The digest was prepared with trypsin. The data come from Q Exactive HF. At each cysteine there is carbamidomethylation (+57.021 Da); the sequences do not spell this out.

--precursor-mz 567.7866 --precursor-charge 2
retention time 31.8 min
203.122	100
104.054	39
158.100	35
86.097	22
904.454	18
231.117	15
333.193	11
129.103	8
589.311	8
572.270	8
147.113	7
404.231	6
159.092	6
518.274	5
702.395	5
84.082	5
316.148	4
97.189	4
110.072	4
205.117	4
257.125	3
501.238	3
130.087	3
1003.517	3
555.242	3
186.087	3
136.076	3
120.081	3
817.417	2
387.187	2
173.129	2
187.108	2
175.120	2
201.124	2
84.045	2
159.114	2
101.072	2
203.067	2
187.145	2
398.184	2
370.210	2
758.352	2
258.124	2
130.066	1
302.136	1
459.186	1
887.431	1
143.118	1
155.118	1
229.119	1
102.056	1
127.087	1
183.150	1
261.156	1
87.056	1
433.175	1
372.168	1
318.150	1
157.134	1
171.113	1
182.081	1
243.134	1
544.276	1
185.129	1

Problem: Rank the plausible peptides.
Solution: MVSDIANAWK, probability 99%

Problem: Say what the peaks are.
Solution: 147.113: y1, 333.193: y2, 404.231: y3, 518.274: y4, 589.311: y5, 702.395: y6, 817.417: y7, 904.454: y8, 1003.517: y9, 231.117: b2, 318.150: b3, 433.175: b4, 129.103: y1-H2O, 130.087: y1-NH3, 887.431: y8-NH3, 203.122: a2, 157.134: int. IA-CO, 159.114: int. VS-CO, 185.129: int. IA, 186.087: int. AN, 187.108: int. VS, 201.124: int. DI-CO, 203.067: int. SD, 229.119: int. DI, 257.125: int. ANA, 258.124: int. AW, 302.136: int. VSD, 316.148: int. SDI, 370.210: int. IANA, 372.168: int. NAW, 387.187: int. SDIA, 84.082: imm(K-NH3), 86.097: imm(L/I), 87.056: imm(N), 104.054: imm(M), 159.092: imm(W)

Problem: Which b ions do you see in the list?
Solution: b2, b3 and b4.

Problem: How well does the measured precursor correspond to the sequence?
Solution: A theoretical m/z of 567.7842 puts the error at +4.2 ppm.

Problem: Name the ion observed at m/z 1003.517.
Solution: m/z 1003.517 is y9: the last 9 residues (VSDIANAWK), charge 1+.